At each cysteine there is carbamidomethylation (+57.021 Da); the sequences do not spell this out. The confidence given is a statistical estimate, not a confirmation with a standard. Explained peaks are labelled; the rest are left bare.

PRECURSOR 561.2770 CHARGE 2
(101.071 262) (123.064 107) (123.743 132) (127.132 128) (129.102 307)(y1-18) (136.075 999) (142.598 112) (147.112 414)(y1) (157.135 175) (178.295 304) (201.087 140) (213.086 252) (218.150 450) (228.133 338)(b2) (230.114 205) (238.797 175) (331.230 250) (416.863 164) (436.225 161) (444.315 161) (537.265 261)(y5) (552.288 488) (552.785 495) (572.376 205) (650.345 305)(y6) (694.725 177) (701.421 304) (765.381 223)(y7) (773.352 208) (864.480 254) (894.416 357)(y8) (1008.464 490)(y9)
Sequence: INEDLGGFEK 0.99
Modifications: none
Theoretical neutral mass: 1120.5401 Da
Error: -0.5 ppm
Bond coverage: 6 of 9
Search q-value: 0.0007
Further peaks fit a co-eluting peptide: QEYEQLIAK/2 at m/z 561.30, with 218.150 y2 | 444.315 y4 | 572.376 y5 | 701.421 y6 | 864.480 y7

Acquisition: The protease here was trypsin. MS used: Orbitrap Fusion Lumos.